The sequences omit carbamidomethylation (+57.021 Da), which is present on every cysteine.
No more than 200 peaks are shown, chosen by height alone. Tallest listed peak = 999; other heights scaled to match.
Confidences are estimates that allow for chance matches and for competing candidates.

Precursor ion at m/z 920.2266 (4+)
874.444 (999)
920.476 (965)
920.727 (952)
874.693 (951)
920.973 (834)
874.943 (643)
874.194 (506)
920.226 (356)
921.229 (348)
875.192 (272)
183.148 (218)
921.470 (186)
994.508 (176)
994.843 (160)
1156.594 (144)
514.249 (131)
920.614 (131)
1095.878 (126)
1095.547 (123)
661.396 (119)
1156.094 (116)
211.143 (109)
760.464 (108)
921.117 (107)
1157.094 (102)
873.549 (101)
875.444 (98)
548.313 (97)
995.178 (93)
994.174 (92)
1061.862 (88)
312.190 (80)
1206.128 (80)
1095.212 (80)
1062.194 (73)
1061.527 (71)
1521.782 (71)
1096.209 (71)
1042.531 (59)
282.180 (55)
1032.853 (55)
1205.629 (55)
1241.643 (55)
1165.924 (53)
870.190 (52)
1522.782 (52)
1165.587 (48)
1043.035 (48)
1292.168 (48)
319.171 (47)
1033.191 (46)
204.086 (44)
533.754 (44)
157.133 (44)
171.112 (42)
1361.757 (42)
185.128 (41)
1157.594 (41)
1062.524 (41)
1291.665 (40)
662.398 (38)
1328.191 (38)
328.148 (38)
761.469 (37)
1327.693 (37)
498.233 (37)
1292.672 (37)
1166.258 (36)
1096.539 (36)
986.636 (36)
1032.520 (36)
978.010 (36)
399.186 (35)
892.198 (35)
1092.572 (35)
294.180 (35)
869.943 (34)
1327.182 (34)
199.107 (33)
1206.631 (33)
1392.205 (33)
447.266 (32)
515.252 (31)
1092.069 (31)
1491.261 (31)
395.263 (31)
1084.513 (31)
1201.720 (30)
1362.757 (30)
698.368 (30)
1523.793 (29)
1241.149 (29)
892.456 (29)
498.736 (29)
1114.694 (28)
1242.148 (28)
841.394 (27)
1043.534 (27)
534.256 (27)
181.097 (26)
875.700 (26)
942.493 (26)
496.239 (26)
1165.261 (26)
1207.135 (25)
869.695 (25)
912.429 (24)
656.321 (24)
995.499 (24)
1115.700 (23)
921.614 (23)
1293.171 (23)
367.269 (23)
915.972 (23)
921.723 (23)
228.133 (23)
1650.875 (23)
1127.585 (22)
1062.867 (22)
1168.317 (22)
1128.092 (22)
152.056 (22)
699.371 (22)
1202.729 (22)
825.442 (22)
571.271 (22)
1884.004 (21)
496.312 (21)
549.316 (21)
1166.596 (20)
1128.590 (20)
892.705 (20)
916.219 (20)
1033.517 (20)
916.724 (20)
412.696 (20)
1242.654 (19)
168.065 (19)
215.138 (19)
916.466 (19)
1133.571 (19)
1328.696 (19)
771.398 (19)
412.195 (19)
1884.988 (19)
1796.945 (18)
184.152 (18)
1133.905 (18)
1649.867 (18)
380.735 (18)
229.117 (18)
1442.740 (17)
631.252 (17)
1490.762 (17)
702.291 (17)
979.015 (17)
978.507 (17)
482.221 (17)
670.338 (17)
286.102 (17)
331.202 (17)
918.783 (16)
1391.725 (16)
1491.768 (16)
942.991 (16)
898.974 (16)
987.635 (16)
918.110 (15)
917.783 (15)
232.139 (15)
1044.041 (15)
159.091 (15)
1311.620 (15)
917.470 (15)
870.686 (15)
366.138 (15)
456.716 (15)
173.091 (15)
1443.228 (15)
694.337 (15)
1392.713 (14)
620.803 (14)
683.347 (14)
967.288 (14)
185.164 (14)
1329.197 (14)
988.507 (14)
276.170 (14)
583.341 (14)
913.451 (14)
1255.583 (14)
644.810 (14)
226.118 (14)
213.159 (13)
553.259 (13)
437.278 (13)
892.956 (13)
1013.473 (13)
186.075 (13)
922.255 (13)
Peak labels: 232.139 y(2) | 319.171 y(3) | 447.266 y(4) | 548.313 y(5) | 661.396 y(6) | 331.202 y(6) 2+ | 760.464 y(7) | 380.735 y(7) 2+ | 873.549 y(8) | 437.278 y(8) 2+ | 986.636 y(9) | 1114.694 y(11) | 1201.720 y(12) | 1361.757 y(13) | 1521.782 y(14) | 1649.867 y(15) | 825.442 y(15) 2+ | 1796.945 y(16) | 898.974 y(16) 2+ | 942.493 y(17) 2+ | 978.010 y(18) 2+ | 1042.531 y(19) 2+ | 1092.069 y(20) 2+ | 1127.585 y(21) 2+ | 1156.094 y(22) 2+ | 1205.629 y(23) 2+ | 1241.149 y(24) 2+ | 1291.665 y(25) 2+ | 1327.182 y(26) 2+ | 1490.762 y(29) 2+ | 994.174 y(29) 3+ | 1032.520 y(30) 3+ | 1061.527 y(31) 3+ | 1095.212 y(32) 3+ | 1165.261 y(34) 3+ | 874.194 y(34) 4+ | 185.128 b(2) | 282.180 b(3) | 395.263 b(4) | 496.312 b(5) | 583.341 b(6) | 698.368 b(7) | 157.133 a(2) | 367.269 a(4) | 915.972 precursor-NH3 4+ | 920.226 precursor 4+ | 228.133 int AVG | 294.180 int PIT-H2O | 312.190 int PIT | 328.148 int PTE | 399.186 int PTEA | 514.249 int PITSD | 571.271 int PTEATA | 515.252 int PITSD isotope | 549.316 y(5) isotope | 662.398 y(6) isotope | 699.371 b(7) isotope | 761.469 y(7) isotope | 874.444 y(34) 4+ isotope | 874.693 y(34) 4+ 2nd isotope | 874.943 y(34) 4+ 3rd isotope | 916.219 precursor-NH3 4+ isotope | 916.466 precursor-NH3 4+ 2nd isotope | 916.724 precursor-NH3 4+ 3rd isotope | 920.476 precursor 4+ isotope | 920.727 precursor 4+ 2nd isotope | 920.973 precursor 4+ 3rd isotope | 942.991 y(17) 2+ isotope | 978.507 y(18) 2+ isotope | 979.015 y(18) 2+ 2nd isotope | 987.635 y(9) isotope | 994.508 y(29) 3+ isotope | 994.843 y(29) 3+ 2nd isotope | 995.178 y(29) 3+ 3rd isotope | 1032.853 y(30) 3+ isotope | 1033.191 y(30) 3+ 2nd isotope | 1033.517 y(30) 3+ 3rd isotope | 1043.035 y(19) 2+ isotope | 1043.534 y(19) 2+ 2nd isotope | 1044.041 y(19) 2+ 3rd isotope | 1061.862 y(31) 3+ isotope | 1062.194 y(31) 3+ 2nd isotope | 1062.524 y(31) 3+ 3rd isotope | 1092.572 y(20) 2+ isotope | 1095.547 y(32) 3+ isotope | 1095.878 y(32) 3+ 2nd isotope | 1096.209 y(32) 3+ 3rd isotope | 1115.700 y(11) isotope | 1128.092 y(21) 2+ isotope | 1128.590 y(21) 2+ 2nd isotope | 1156.594 y(22) 2+ isotope | 1157.094 y(22) 2+ 2nd isotope | 1157.594 y(22) 2+ 3rd isotope | 1165.587 y(34) 3+ isotope | 1165.924 y(34) 3+ 2nd isotope | 1166.258 y(34) 3+ 3rd isotope | 1202.729 y(12) isotope | 1206.128 y(23) 2+ isotope | 1206.631 y(23) 2+ 2nd isotope | 1207.135 y(23) 2+ 3rd isotope | 1241.643 y(24) 2+ isotope | 1242.148 y(24) 2+ 2nd isotope | 1242.654 y(24) 2+ 3rd isotope | 1292.168 y(25) 2+ isotope | 1292.672 y(25) 2+ 2nd isotope | 1293.171 y(25) 2+ 3rd isotope | 1327.693 y(26) 2+ isotope | 1328.191 y(26) 2+ 2nd isotope | 1328.696 y(26) 2+ 3rd isotope | 1362.757 y(13) isotope | 1491.261 y(29) 2+ isotope | 1491.768 y(29) 2+ 2nd isotope | 1522.782 y(14) isotope | 1523.793 y(14) 2nd isotope | 1650.875 y(15) isotope
Peptide call: LAPITSDPTEATAVGAVEASFKCCSGAIIVLTKSGR
Confidence in the match: firm, 99%
Competing matches: none
Formula: C158H265N43O53S2
Monoisotopic mass: 3676.8804 Da
Precursor mass error: -0.9 ppm
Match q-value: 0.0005
Precursor neutral mass: 3676.877 Da
Residues the ladder does not order: L1-A2, P8-E10, G26-A27, G35-R36

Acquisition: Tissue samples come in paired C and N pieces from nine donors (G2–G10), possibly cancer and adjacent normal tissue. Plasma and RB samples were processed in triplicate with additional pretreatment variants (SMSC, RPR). Proteins were digested with trypsin. Fragmentation was carried out by HCD.